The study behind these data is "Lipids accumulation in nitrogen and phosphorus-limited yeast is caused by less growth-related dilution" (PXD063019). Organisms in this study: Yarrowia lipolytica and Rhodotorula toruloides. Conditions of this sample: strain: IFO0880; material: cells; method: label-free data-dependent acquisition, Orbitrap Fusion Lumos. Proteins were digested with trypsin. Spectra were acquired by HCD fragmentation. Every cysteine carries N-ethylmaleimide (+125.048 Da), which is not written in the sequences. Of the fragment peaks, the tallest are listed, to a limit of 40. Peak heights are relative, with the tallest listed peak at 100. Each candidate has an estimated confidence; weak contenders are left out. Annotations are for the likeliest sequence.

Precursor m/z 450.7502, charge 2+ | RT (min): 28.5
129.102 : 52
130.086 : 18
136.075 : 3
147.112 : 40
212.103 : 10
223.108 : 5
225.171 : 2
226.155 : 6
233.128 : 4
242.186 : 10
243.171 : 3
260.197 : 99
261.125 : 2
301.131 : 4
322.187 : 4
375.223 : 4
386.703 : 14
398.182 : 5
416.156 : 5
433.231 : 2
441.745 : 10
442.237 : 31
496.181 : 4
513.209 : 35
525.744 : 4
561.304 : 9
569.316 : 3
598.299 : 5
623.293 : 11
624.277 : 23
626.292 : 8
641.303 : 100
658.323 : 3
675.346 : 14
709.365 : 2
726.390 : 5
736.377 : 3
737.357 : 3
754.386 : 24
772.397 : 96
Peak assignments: y1-H2O (129.102) | y1-NH3 (130.086) | y1 (147.112) | int PN (212.103) | b2 (226.155) | y2-H2O (242.186) | y2-NH3 (243.171) | y2 (260.197) | int NW (301.131) | b3-H2O (322.187) | y3 (375.223) | y6 2+ (386.703) | int PNW (398.182) | int NWD (416.156) | precursor-H2O 2+ (441.745) | precursor-NH3 2+ (442.237) | int PNWD (513.209) | y4 (561.304) | b5-H2O (623.293) | b5-NH3 (624.277) | int PNWDL (626.292) | b5 (641.303) | y5-NH3 (658.323) | y5 (675.346) | a6 (726.390) | b6-H2O (736.377) | b6-NH3 (737.357) | b6 (754.386) | y6 (772.397)
Top hit: KPNWDLK (confidence 99%)
Modifications: none; Chemical formula: C42H65N11O11; Calculated monoisotopic mass: 899.4865 Da; Explained intensity: 95%; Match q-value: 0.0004